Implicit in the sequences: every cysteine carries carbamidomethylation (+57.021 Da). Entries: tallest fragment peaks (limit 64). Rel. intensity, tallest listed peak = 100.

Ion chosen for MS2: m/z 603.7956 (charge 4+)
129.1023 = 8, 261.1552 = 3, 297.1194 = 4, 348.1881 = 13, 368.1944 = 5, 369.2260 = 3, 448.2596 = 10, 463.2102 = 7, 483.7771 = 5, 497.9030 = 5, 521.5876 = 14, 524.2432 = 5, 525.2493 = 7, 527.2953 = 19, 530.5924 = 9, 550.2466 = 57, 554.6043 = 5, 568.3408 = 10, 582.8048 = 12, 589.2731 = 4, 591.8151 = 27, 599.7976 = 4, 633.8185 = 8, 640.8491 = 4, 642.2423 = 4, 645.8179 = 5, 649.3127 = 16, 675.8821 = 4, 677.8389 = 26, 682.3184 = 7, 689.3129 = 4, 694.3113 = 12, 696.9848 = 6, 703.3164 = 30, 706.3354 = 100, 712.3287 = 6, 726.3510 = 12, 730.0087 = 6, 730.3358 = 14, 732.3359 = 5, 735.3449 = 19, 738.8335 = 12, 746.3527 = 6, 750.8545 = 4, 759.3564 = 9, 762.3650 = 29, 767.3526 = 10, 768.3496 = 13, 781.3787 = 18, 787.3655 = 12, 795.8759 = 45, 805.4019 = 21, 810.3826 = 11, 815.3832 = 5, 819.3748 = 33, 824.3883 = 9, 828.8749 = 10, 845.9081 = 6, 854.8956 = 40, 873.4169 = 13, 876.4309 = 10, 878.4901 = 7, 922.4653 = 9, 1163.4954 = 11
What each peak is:
261.1552  y2
348.1881  y3
463.2102  y4
550.2466  y5
649.3127  y6
706.3354  y7
805.4019  y8
876.4309  y9
712.3287  b12++
129.1023  y1-H2O
689.3129  y7-NH3
297.1194  b3-NH3
524.2432  b5-H2O
768.3496  b7-NH3
1163.4954  b10-NH3
703.3164  b12-H2O++
795.8759  b14-NH3++
873.4169  b16-H2O++
Peptide candidates:
  QNAVEKDEEHKDIAVGVSDSNK - 0.90
Molecular formula: C99H162N30O40
Mass error: -1.3 ppm
Source protein: C2H2-type domain-containing protein (PPAR00522_LOCUS6609, A0A6U0V2M0)
Protein positions: 486-507

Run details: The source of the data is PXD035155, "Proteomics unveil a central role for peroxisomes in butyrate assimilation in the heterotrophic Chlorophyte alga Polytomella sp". Species: Polytomella sp. SAG 198.80. Digestion protease: trypsin. The instrument used was Q Exactive HF.